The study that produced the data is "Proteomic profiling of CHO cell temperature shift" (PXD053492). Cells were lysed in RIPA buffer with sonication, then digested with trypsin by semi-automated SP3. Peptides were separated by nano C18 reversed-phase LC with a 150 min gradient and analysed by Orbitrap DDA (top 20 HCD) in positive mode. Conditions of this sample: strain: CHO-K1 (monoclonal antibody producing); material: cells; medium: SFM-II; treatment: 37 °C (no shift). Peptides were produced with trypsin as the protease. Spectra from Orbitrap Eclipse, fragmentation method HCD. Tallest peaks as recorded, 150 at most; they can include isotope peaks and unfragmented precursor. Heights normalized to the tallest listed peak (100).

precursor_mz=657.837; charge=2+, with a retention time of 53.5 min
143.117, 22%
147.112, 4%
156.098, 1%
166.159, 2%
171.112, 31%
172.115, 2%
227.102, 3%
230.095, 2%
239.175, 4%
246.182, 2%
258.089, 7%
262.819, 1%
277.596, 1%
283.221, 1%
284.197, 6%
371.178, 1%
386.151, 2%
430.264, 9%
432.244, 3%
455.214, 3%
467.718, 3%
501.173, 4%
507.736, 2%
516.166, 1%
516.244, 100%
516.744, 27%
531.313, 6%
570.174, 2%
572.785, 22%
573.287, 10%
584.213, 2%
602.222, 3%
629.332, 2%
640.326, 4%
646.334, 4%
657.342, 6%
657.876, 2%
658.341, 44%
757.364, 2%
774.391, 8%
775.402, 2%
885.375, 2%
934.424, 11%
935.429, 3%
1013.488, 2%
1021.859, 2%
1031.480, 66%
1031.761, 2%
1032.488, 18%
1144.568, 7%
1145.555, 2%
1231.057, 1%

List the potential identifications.
AVLPC[Carbamidomethyl]QDTPSVK [0.99]

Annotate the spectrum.
a2	143.117
y1	147.112
b2	171.112
b2 iso1	172.115
int. PC[Carbamidomethyl]-28	230.095
y2	246.182
int. PC[Carbamidomethyl]	258.089
b3	284.197
int. PC[Carbamidomethyl]Q	386.151
y4	430.264
y8^2	467.718
int. PC[Carbamidomethyl]QD	501.173
y9-17^2	507.736
y9^2	516.244
y9^2 iso1	516.744
y5	531.313
y10^2	572.785
y10^2 iso1	573.287
int. PC[Carbamidomethyl]QDT	602.222
y6	646.334
y7-17	757.364
y7	774.391
y8	934.424
y8 iso1	935.429
y9	1031.480
y9 iso1	1032.488
y10	1144.568